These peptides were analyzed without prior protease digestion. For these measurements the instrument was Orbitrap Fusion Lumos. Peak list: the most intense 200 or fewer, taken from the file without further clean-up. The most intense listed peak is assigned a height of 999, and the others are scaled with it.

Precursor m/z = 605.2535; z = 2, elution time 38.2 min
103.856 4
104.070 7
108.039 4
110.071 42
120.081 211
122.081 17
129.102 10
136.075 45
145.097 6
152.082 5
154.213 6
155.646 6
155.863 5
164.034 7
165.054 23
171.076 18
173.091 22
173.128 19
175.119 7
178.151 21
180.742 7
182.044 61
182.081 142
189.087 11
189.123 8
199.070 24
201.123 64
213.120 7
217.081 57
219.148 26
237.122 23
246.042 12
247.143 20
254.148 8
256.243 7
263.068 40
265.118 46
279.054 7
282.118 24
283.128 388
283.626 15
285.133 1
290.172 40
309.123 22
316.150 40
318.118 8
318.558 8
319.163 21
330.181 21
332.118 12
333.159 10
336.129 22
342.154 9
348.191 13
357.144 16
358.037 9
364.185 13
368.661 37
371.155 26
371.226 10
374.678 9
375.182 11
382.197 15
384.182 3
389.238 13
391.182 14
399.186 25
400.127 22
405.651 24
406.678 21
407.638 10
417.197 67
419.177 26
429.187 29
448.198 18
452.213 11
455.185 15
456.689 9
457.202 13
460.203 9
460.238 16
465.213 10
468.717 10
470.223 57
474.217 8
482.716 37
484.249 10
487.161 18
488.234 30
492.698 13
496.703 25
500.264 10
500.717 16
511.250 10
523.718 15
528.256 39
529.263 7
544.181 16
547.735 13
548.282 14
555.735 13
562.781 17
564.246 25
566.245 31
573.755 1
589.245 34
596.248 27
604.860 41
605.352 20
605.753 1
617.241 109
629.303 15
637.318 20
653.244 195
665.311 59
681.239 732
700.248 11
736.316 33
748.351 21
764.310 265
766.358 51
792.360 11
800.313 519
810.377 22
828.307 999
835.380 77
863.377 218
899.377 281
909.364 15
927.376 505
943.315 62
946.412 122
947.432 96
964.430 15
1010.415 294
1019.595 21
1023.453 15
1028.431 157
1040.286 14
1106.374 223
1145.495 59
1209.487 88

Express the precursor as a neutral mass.
(m/z − 1.00728) × 2 = 1208.492 Da.

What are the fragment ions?
y1 +Y 182.081; y2 +T 283.128; y3 +V 382.197; y7 810.377; y8 +H 947.432; y8²⁺ 474.217; y9²⁺ +M[Oxidation] 547.735; b2 +DM[Oxidation] 263.068; b3 +H 400.127; b4 +S 487.161; b5 +G 544.181; b6 +H 681.239; b7 +F 828.307; b8 +V 927.376; b9 +T 1028.431; y2-H2O 265.118; y3-H2O 364.185; y4-H2O 511.250; y7-H2O 792.360; y8-H2O²⁺ 465.213; b2-CH4SO 199.070; b3-CH4SO 336.129; b6-CH4SO 617.241; b6-H2O²⁺ 332.118; b7-CH4SO 764.310; b7-H2O²⁺ 405.651; b8-CH4SO 863.377; b8-H2O 909.364; b8-H2O²⁺ 455.185; b9-CH4SO 964.430; b9-H2O 1010.415; a6 653.244; a7 800.313; a8 899.377; precursor-H2O²⁺ 596.248; internal-VT-CO 173.128; internal-VT 201.123; internal-FV-CO 219.148; internal-FV 247.143; internal-HSG 282.118; internal-HF 285.133; internal-FVT-H2O 330.181; internal-GHF 342.154; internal-FVT 348.191; internal-HSGH 419.177; internal-SGHF 429.187; imm H 110.071; imm F 120.081; imm Y 136.075

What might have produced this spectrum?
1. DM[Oxidation]HSGHFVTY, probability 99%

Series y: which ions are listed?
y1, y2, y3, y7, y8 and y9.